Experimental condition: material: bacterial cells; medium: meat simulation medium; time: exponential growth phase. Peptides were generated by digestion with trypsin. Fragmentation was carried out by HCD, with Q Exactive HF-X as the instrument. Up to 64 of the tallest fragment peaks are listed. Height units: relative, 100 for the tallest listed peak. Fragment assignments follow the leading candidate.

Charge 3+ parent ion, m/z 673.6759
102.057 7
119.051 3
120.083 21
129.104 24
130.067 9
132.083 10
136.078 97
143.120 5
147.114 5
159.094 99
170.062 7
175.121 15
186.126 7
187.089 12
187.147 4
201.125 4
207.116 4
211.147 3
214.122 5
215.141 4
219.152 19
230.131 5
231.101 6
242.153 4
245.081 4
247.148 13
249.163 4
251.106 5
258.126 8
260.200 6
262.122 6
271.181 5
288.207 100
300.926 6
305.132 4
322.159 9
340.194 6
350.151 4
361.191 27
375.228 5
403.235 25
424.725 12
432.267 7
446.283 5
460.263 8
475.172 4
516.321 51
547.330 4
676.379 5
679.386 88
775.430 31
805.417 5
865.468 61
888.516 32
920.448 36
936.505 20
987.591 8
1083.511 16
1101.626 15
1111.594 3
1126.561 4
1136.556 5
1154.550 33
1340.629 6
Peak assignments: 175.121 [y1 +R], 288.207 [y2 +L], 403.235 [y3 +D], 516.321 [y4 +L], 679.386 [y5 +Y], 340.194 [y5 2+], 865.468 [y6 +W], 936.505 [y7 +A], 446.283 [b4], 547.330 [b5 +T], 676.379 [b6 +E], 805.417 [b7 +E], 920.448 [b8 +D], 1083.511 [b9 +Y], 1154.550 [b10 +A], 1340.629 [b11 +W], 271.181 [y2-NH3], 424.725 [y6-NH3 2+], 1126.561 [a10], 187.147 [int(LT-CO)], 215.141 [int(LT)], 230.131 [int(AW-CO)], 231.101 [int(TE)], 245.081 [int(ED)], 258.126 [int(AW)], 322.159 [int(WY-CO)], 350.151 [int(WY)], 475.172 [int(TEED)], 102.057 [immonium E], 120.083 [immonium F], 136.078 [immonium Y], 159.094 [immonium W]
Putative peptide: KFGLTEEDYAWYLDLR
P(correct): 99%
Could also be: none in contention
PTMs: none; Molecular formula: C95H135N21O28; Calculated monoisotopic mass: 2017.9785 Da; Precursor error: +13.5 ppm; Share of listed intensity explained: 72%; Cleavages seen: 12 of 15; Taxon: Carnobacterium maltaromaticum; Precursor neutral mass: 2018.006 Da; Stretches of unproven order: K1-L4
Probably co-isolated: VFNVLGETIDLK (2+, m/z 674.39): 147.114 [y1], 247.148 [b2], 260.200 [y2], 361.191 [b3], 375.228 [y3], 460.263 [b4], 775.430 [y7], 888.516 [y8], 987.591 [y9], 1101.626 [y10]